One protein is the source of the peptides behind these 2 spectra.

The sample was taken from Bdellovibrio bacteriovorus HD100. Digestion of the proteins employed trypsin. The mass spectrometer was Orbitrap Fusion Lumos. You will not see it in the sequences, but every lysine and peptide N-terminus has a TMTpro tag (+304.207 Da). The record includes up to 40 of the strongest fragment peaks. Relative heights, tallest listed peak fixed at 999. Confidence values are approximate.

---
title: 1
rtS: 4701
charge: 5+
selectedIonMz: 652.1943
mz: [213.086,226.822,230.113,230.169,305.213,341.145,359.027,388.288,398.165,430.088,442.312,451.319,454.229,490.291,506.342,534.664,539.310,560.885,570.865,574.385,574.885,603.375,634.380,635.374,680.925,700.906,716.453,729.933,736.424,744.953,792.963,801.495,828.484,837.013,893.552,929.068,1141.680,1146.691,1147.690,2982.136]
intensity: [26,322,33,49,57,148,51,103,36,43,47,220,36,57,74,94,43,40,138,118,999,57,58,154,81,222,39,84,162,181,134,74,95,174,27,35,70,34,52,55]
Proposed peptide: QGLLKPDQLALAMEEQKK
Confidence in the match: high
Peak assignments: y1 at 451.319, y2 2+ at 442.312, y3 2+ at 506.342, y4 2+ at 570.865, y6 2+ at 700.906, y7 2+ at 736.424, y8 2+ at 792.963, y9 2+ at 828.484, b2 at 490.291, b3 at 603.375, b4 at 716.453, b5 2+ at 574.885, b7 2+ at 680.925, b8 2+ at 744.953, b9 2+ at 801.495, b10 2+ at 837.013, b11 2+ at 893.552, b12 2+ at 929.068, PD internal at 213.086, PDQ internal at 341.145, PDQL internal at 454.229, cleaved tag at 305.213

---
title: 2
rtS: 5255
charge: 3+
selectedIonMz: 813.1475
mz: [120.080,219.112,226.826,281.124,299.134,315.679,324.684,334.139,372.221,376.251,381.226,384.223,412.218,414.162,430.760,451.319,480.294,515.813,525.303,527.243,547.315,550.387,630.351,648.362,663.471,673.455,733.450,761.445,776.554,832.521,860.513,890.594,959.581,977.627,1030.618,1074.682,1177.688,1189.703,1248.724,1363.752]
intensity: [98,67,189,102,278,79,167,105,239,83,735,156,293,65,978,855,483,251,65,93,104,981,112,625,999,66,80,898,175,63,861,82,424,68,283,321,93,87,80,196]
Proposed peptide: AGNTLVVAFADPSNIIVK
Confidence in the match: high
Peak assignments: y1 at 451.319, y2 at 550.387, y3 at 663.471, y4 at 776.554, y5 at 890.594, y6 at 977.627, y7 at 1074.682, y8 at 1189.703, b1 at 376.251, b3 at 547.315, b4 at 648.362, b5 at 761.445, b6 at 860.513, b7 at 959.581, b8 at 1030.618, b9 at 1177.688, b10 at 1248.724, b11 at 1363.752, b4-H2O at 630.351, a5 at 733.450, a6 at 832.521, AF internal at 219.112, PSN-H2O internal at 281.124, PSN internal at 299.134, FAD internal at 334.139, PSNI internal at 412.218, DPSN internal at 414.162, PSNII internal at 525.303, Imm-F at 120.080

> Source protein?
Type IV pilus biogenesis protein PilB (pilB, Q6MMW4).

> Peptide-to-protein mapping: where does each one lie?
QGLLKPDQLALAMEEQKK (13-30), AGNTLVVAFADPSNIIVK (94-111).

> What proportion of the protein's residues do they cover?
Sequence coverage is 6% (36 of 566 residues).